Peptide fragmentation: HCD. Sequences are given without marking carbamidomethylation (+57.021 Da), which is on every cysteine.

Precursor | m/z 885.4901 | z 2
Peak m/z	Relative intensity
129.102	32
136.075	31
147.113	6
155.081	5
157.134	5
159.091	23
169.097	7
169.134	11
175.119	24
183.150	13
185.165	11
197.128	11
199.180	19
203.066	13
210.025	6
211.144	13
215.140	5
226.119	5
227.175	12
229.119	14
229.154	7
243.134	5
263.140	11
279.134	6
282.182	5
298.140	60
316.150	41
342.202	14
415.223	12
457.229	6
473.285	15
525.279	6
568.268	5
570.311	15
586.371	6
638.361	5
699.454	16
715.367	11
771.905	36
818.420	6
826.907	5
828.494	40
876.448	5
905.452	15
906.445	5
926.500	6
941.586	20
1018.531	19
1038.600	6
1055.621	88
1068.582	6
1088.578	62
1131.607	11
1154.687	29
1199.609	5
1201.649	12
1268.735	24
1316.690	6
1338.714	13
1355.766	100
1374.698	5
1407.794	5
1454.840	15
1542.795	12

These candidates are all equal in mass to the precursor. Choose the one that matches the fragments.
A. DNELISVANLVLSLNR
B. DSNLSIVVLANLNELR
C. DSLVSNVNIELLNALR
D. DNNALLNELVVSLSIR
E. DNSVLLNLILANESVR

Selected: C, DSLVSNVNIELLNALR. Matched b and y ions: 1 for A, 2 for B, 15 for C, 1 for D and 1 for E.

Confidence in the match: 99%
Labelled peaks: y1 at 175.119, internal-LL-CO at 199.180, b2 at 203.066, internal-IE-CO at 215.140, internal-LL at 227.175, internal-IE at 243.134, b3-H2O at 298.140, b3 at 316.150, b4 at 415.223, y4 at 473.285, y5 at 586.371, y6 at 699.454, b7 at 715.367, y7 at 828.494, y8 at 941.586, y9-NH3 at 1038.600, y9 at 1055.621, y10 at 1154.687, y11 at 1268.735, y12 at 1355.766, y13 at 1454.840